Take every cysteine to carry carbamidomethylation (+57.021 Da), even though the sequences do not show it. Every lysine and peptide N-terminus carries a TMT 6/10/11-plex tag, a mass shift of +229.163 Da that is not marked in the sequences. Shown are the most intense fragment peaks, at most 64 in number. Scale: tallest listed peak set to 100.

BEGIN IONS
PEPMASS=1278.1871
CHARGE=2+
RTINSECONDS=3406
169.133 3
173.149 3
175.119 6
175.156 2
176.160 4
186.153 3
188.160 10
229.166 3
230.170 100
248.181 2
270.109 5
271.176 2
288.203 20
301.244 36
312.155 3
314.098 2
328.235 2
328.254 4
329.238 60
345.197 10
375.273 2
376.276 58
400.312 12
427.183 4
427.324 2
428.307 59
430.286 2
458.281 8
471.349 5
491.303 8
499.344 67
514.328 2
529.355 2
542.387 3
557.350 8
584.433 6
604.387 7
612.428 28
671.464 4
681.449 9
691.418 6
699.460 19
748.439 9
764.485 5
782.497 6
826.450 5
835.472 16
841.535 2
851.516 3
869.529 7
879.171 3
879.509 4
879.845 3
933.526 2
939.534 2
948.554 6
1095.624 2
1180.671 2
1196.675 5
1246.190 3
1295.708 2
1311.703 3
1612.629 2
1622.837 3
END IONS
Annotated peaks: 376.28 y1+ +K; 491.30 y2+ +D; 604.39 y3+ +L; 691.42 y4+ +S; 748.44 y5+ +G; 835.47 y6+ +S; 948.55 y7+ +I; 1095.62 y8+ +F; 1196.68 y9+ +T; 1311.70 y10+ +D; 1622.84 y13+ +PVD; 329.24 b1+ +V; 428.31 b2+ +V; 499.34 b3+ +A; 612.43 b4+ +L; 699.46 b5+ +S; 933.53 b7+ +M[Oxidation]S; 681.45 b5-H2O+; 782.50 b6-CH4SO+; 869.53 b7-CH4SO+; 1180.67 b10-CH4SO+; 1295.71 b11-CH4SO+; 301.24 a1+; 400.31 a2+; 471.35 a3+; 584.43 a4+; 671.46 a5+; 1246.19 precursor-CH4SO++; 312.16 PVD internal; 427.18 PVDD internal; 230.17 tag ion
Potential peptides:
1. VVALSM[Oxidation]SPVDDTFISGSLDK, 99%
Formula: C107[13C]8H189N23[15N]2O37S | Calculated mass: 2554.3606 Da | Precursor error: -0.4 ppm | Share of listed intensity explained: 80% | Bonds covered: 16 of 19 | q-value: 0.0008 | Protein: WD repeat-containing protein 82 (Wdr82, Q8BFQ4) | Position in protein: 110-129 | Species: Mus musculus

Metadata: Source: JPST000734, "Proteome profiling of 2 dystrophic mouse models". Species: Mus musculus. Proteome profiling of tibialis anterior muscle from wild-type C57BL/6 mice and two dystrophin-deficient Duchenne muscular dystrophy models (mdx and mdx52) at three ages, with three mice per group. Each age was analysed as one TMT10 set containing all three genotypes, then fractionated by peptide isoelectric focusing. Sample details: strain: C57BL/6 background; material: tibialis anterior muscle; health: mixed: healthy and Duchenne muscular dystrophy models; time: 80 weeks of age; multiplexed genotypes: wild type, mdx, mdx52 (3 mice each); fraction: IEF fraction 15. Proteolysis: trypsin. Acquisition: HCD on Q Exactive.